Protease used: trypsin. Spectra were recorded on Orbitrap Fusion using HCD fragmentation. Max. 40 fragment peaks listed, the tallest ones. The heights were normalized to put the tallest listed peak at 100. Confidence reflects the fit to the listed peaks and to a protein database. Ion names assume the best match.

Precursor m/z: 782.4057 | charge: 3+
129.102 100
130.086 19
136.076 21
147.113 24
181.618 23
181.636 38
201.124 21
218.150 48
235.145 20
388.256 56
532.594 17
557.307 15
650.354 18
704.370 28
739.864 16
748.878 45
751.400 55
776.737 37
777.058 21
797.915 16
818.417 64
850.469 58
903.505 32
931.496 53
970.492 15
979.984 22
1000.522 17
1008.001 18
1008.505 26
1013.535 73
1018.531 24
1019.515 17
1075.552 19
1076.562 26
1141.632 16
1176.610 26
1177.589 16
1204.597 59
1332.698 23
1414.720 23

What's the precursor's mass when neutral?
Neutral mass: 2344.195 Da; formula: (m/z − 1.00728) × 3.

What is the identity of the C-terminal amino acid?
That is lysine (K).

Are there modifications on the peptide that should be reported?
No, nothing to report.

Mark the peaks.
y1 147.113; y2 218.150; y4 388.256; y6 650.354; y7 751.400; y8 850.469; y9 1013.535; y10 1141.632; y13 1414.720; b5 557.307; b6 704.370; b7 818.417; b8 931.496; b9 1018.531; b10 1075.552; b11 1204.597; b12 1332.698; b14++ 797.915; b18++ 1008.001; y1-H2O 129.102; y1-NH3 130.086; y2-NH3 201.124; b9-H2O 1000.522; b13-NH3++ 739.864; b17-H2O++ 970.492; a8 903.505; prec-NH3+++ 776.737; imm. Y 136.076; b18++ isotope 1008.505; b10 isotope 1076.562

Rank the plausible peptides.
1) ASREIFNISGEKYVTFDGLAK | 0.99

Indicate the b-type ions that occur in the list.
b5, b6, b7, b8, b9, b10, b11, b12, b14 and b18.

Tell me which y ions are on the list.
y1, y2, y4, y6, y7, y8, y9, y10 and y13.